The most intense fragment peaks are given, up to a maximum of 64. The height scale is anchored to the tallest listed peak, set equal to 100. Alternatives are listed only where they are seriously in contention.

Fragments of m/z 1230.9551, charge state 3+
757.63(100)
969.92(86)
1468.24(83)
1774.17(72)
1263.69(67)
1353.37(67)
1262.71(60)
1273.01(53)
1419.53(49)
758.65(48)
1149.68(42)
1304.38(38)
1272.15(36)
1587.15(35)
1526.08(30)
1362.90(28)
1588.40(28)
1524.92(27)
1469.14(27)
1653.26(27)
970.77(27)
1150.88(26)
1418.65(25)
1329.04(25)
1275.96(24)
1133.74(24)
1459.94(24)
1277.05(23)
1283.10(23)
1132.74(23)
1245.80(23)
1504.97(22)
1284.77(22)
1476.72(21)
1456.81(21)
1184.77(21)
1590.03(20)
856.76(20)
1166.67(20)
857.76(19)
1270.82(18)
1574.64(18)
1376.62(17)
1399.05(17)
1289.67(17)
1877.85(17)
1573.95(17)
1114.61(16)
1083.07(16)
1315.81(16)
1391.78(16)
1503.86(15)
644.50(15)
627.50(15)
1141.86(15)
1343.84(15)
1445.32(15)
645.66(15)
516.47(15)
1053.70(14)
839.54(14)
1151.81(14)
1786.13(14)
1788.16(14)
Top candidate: SSQDELNDFIIQLDEEVEGMQSTILVLQQQLK, 90%
Molecular formula: C159H260N40O58S | Monoisotopic mass: 3689.8346 Da | Mass error: +2.4 ppm | Explained intensity: 34% | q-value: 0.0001 | Precursor neutral mass: 3689.843 Da | Residues whose order the peaks leave open: S1-I10, Q12-L13, D14-E18, G19-M20, S22-I24, Q29-K32
Fragment ions: {"516.47": "y4", "627.50": "y5-17", "644.50": "y5", "757.63": "y6", "758.65": "y6 M+1", "856.76": "y7", "969.92": "y8", "970.77": "y8 M+1", "1149.68": "b10", "1245.80": "b22-18^2 or b11-17", "1262.71": "b11", "1270.82": "y11", "1272.15": "y22^2", "1399.05": "y12", "1418.65": "b25^2", "1503.86": "b13", "1587.15": "y14", "1588.40": "b28^2"}

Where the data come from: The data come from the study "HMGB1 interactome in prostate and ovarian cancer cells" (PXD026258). Taxon: Homo sapiens. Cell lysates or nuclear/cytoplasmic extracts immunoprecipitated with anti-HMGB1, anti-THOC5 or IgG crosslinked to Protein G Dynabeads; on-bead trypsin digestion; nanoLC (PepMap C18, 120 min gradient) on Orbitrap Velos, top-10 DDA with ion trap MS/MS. Sample conditions: material: cancer cells. The digestion used trypsin. Note that the data were acquired on LTQ Orbitrap Velos with CID fragmentation. Fragment tolerance: 0.5 m/z.